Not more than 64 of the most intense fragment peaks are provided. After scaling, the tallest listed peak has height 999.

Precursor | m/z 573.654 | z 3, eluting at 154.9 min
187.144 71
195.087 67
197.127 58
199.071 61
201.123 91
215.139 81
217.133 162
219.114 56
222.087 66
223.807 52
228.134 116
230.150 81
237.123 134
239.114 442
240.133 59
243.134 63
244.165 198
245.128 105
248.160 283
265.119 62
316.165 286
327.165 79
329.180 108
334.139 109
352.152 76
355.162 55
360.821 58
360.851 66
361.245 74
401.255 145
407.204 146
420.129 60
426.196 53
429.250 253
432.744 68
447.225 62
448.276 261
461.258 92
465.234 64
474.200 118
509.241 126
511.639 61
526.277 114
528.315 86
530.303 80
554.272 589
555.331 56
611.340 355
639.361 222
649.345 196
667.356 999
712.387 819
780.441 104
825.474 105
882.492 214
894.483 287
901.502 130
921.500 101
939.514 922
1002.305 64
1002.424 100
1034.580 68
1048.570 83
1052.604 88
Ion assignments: 248.160 (y(2)); 361.245 (y(3)); 448.276 (y(4)); 611.340 (y(5)); 712.387 (y(6)); 825.474 (y(7)); 882.492 (y(8)); 939.514 (y(9)); 1052.604 (y(10)); 239.114 (b(2)); 407.204 (b(4)); 554.272 (b(5)); 667.356 (b(6)); 780.441 (b(7)); 894.483 (b(9)); 230.150 (y(2)-H2O); 432.744 (y(8)-H2O(2+)); 921.500 (y(9)-H2O); 461.258 (y(9)-H2O(2+)); 1034.580 (y(10)-H2O); 649.345 (b(6)-H2O); 526.277 (a(5)); 639.361 (a(6)); 187.144 (int. LT-CO); 197.127 (int. LT-H2O); 201.123 (int. SI); 215.139 (int. LT); 219.114 (int. AF); 228.134 (int. IGG); 237.123 (int. TY-CO); 265.119 (int. TY); 316.165 (int. PAF); 329.180 (int. GGLT); 334.139 (int. TYS-H2O); 352.152 (int. TYS); 429.250 (int. PAFL); 465.234 (int. LTYS)
Likeliest peptide: THPAFLIGGLTYSITK
Conf.: 99%
Mods: none; Chemical formula: C81H127N19O22; Theoretical neutral mass: 1717.9403 Da; Intensity explained: 78%; Backbone bonds with an ion: 12 of 15; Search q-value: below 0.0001; From protein: Transporter (CT0395, Q8KFD2); Taxon: Chlorobaculum tepidum; Observed mass: 1717.940 Da; Order taken from the database: T1-H2, P3-A4, T15-K16

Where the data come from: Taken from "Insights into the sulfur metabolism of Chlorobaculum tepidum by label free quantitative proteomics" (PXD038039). Species of origin: Chlorobaculum tepidum TLS. Experimental condition: material: whole cell lysate; time: 20 hours post incubation. Protein digestion was performed with trypsin. The peptide ions were fragmented by HCD.